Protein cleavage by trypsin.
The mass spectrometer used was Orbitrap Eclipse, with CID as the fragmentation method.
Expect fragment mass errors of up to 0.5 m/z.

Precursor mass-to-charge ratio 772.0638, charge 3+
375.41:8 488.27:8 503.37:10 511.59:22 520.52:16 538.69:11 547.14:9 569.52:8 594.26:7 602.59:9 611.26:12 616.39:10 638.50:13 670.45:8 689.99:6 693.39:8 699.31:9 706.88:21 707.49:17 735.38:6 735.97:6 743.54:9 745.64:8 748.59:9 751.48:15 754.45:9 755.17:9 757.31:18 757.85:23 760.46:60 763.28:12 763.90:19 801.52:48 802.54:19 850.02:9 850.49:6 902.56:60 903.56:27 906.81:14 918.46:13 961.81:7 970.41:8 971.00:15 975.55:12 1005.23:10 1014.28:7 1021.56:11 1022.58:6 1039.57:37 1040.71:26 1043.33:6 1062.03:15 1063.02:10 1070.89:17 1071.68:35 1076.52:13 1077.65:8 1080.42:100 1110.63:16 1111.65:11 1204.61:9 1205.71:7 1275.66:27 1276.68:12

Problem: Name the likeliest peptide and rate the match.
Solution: [TMTpro]-TYSDFGTQAHTGQLQSIR (near certain)

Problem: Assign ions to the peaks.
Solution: y8 at 902.56; y7 at 801.52; y9 at 1039.57; b9 at 1275.66; y8 iso1 at 903.56; y9 iso1 at 1040.71; b11++ at 757.85; b10++ at 706.88; y7 iso1 at 802.54; b17++ at 1070.89; y10 at 1110.63; y9++ at 520.52; b14++ at 906.81; b9++ at 638.50; b7 at 1076.52; b5 at 918.46; b6 at 975.55; b9 iso1 at 1276.68; y9-H2O at 1021.56; y10 iso1 at 1111.65; y5 at 616.39; b16-H2O++ at 1005.23; y4 at 503.37; b13++ at 850.02; b11-H2O++ at 748.59; b8 at 1204.61; y3 at 375.41; y12++ at 670.45; b7 iso1 at 1077.65; b15++ at 970.41; b8 iso1 at 1205.71; b16++ at 1014.28; y13-H2O++ at 689.99

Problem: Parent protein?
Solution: Beta-crystallin A2 (Cryba2, Q9JJV1), residues 176 to 193.

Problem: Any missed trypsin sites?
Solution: No.

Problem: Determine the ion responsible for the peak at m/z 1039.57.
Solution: m/z 1039.57 represents y9, namely the last 9 residues (HTGQLQSIR), charge 1+.

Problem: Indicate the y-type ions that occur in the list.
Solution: y3, y4, y5, y7, y8, y9, y10 and y12.